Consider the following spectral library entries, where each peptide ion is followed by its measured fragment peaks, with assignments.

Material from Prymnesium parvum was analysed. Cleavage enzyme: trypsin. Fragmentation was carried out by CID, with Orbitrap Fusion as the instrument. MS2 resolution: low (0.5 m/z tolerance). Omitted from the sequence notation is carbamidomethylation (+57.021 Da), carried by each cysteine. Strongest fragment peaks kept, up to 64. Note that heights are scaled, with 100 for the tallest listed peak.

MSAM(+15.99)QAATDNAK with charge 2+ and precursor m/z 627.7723
* m/z 218.23 | RelativeIntensity 3 | ann y2
* m/z 219.09 | RelativeIntensity 3 | ann b2
* m/z 260.32 | RelativeIntensity 4
* m/z 272.10 | RelativeIntensity 6 | ann b3-18
* m/z 276.11 | RelativeIntensity 3
* m/z 290.08 | RelativeIntensity 3 | ann b3
* m/z 315.21 | RelativeIntensity 3 | ann y3-17
* m/z 316.03 | RelativeIntensity 2
* m/z 332.21 | RelativeIntensity 7 | ann y3
* m/z 347.07 | RelativeIntensity 2
* m/z 357.05 | RelativeIntensity 2
* m/z 357.35 | RelativeIntensity 4
* m/z 369.23 | RelativeIntensity 5
* m/z 416.16 | RelativeIntensity 2
* m/z 433.12 | RelativeIntensity 7
* m/z 437.14 | RelativeIntensity 8 | ann b4
* m/z 447.26 | RelativeIntensity 12 | ann y4
* m/z 454.27 | RelativeIntensity 4
* m/z 467.29 | RelativeIntensity 7
* m/z 468.32 | RelativeIntensity 13
* m/z 483.17 | RelativeIntensity 6
* m/z 485.32 | RelativeIntensity 9
* m/z 487.13 | RelativeIntensity 3
* m/z 505.13 | RelativeIntensity 2
* m/z 518.80 | RelativeIntensity 16 | ann y10(2+)
* m/z 519.32 | RelativeIntensity 4
* m/z 522.19 | RelativeIntensity 3
* m/z 547.12 | RelativeIntensity 2
* m/z 548.27 | RelativeIntensity 28 | ann y5
* m/z 549.24 | RelativeIntensity 4 | ann y5 iso1
* m/z 560.26 | RelativeIntensity 2
* m/z 562.21 | RelativeIntensity 6
* m/z 562.73 | RelativeIntensity 4
* m/z 565.25 | RelativeIntensity 7 | ann b5
* m/z 575.22 | RelativeIntensity 2
* m/z 595.32 | RelativeIntensity 2
* m/z 595.80 | RelativeIntensity 12
* m/z 596.29 | RelativeIntensity 8
* m/z 601.30 | RelativeIntensity 3 | ann y6-18
* m/z 610.29 | RelativeIntensity 19
* m/z 610.77 | RelativeIntensity 7
* m/z 611.27 | RelativeIntensity 13
* m/z 618.20 | RelativeIntensity 3 | ann b6-18
* m/z 619.17 | RelativeIntensity 100
* m/z 620.26 | RelativeIntensity 10
* m/z 636.23 | RelativeIntensity 6 | ann b6
* m/z 689.30 | RelativeIntensity 3 | ann b7-18
* m/z 690.37 | RelativeIntensity 25 | ann y7
* m/z 691.34 | RelativeIntensity 7 | ann y7 iso1
* m/z 707.32 | RelativeIntensity 9 | ann b7
* m/z 733.39 | RelativeIntensity 6
* m/z 790.35 | RelativeIntensity 2 | ann b8-18
* m/z 801.42 | RelativeIntensity 4 | ann y8-17
* m/z 802.47 | RelativeIntensity 2 | ann y8-17 iso1
* m/z 808.39 | RelativeIntensity 3 | ann b8
* m/z 818.38 | RelativeIntensity 13 | ann y8
* m/z 819.41 | RelativeIntensity 6 | ann y8 iso1
* m/z 923.36 | RelativeIntensity 5 | ann b9
* m/z 965.54 | RelativeIntensity 7 | ann y9
* m/z 966.33 | RelativeIntensity 4
* m/z 1036.44 | RelativeIntensity 6 | ann y10
* m/z 1037.22 | RelativeIntensity 3
* m/z 1037.54 | RelativeIntensity 4
* m/z 1108.45 | RelativeIntensity 5 | ann b11
ID confidence: almost certain, 99%